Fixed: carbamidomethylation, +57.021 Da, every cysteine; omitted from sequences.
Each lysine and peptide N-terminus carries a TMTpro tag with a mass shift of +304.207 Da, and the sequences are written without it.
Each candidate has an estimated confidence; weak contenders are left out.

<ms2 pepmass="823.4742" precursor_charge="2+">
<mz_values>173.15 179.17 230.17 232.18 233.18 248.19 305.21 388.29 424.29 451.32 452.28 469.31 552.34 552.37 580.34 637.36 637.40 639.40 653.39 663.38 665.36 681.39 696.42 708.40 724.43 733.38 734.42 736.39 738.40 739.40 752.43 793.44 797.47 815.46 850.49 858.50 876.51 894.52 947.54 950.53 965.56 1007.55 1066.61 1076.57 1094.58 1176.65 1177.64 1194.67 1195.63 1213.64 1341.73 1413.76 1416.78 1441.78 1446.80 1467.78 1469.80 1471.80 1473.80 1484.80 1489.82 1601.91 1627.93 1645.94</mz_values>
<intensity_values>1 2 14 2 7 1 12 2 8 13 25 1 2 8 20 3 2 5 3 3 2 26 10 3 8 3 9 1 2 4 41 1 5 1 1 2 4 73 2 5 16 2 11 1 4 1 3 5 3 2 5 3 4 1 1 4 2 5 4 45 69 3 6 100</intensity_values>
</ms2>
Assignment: FQTAPTGSTK, 99%
Elemental formula: C61[13C]14H122N14[15N]4O22
Calculated mass: 1644.9332 Da
Mass error: +0.4 ppm
Matched intensity: 67%
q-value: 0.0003
Protein's organism: Python bivittatus
Order not fixed by the main ion series: none
Matched peaks: 305.21 [cleaved tag] | 424.29 [a1] | 451.32 [y1] | 452.28 [b1] | 552.34 [a2] | 552.37 [y2] | 580.34 [b2] | 639.40 [y3] | 653.39 [a3] | 663.38 [b3-H2O] | 681.39 [b3] | 696.42 [y4] | 724.43 [a4] | 734.42 [b4-H2O] | 752.43 [b4] | 797.47 [y5] | 876.51 [y6-H2O] | 894.52 [y6] | 947.54 [y7-H2O] | 950.53 [b6] | 965.56 [y7] | 1007.55 [b7] | 1066.61 [y8] | 1076.57 [b8-H2O] | 1094.58 [b8] | 1176.65 [y9-H2O] | 1194.67 [y9] | 1195.63 [b9] | 1645.94 [precursor]

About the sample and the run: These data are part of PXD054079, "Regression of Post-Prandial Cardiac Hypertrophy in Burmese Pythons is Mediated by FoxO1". Sample organism: Python bivittatus. Experimental condition: material: heart ventricle tissue; mixed: pooled feeding timepoints (TMT multiplex). The proteins underwent trypsin digestion. Instrument for these spectra: Q Exactive HF-X. Fragments with a clear isotope pattern were recalculated as singly charged ions.